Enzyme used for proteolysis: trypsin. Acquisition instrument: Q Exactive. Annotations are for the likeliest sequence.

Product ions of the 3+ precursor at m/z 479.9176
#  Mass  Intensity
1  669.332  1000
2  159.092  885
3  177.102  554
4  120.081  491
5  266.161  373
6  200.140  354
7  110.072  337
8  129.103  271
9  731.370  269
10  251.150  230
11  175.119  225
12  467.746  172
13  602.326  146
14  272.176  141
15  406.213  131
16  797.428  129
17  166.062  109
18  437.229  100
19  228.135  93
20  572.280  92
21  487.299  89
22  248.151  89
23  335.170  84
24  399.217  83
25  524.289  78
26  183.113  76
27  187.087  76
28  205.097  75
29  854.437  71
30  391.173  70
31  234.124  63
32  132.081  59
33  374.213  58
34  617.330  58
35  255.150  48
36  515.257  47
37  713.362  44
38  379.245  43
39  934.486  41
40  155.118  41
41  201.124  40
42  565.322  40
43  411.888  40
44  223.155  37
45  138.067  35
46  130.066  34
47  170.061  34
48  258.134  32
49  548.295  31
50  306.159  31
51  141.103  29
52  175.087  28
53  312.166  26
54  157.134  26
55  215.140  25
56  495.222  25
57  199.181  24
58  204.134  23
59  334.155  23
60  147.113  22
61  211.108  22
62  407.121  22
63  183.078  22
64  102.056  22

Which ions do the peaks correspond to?
y1 +R (175.119), y4 +PQD (515.257), y4^2 (258.134), y5 +G (572.280), y6 +P (669.332), y6^2 (335.170), y7 +K (797.428), y7^2 (399.217), y8 +H (934.486), y8^2 (467.746), y9^2 +I (524.289), y10^2 +W (617.330), y10^3 (411.888), b2 +GF (205.097), b3 +W (391.173), b2-18 (187.087), a2 (177.102), int. IH-28 (223.155), int. IH (251.150), int. HK (266.161), int. FW-28 (306.159), int. FW (334.155), int. IHK (379.245), int. WIH (437.229), int. PGPQD (495.222), int. WIHK (565.322), immonium H (110.072), immonium F (120.081), immonium W (159.092)

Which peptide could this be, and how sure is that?
GFWIHKPGPQDR 99%
Further peaks fit a co-eluting peptide: NLEDLAQR (2+), giving b2 (228.135), y3 (374.213), y4 (487.299), y5 (602.326), y6 (731.370)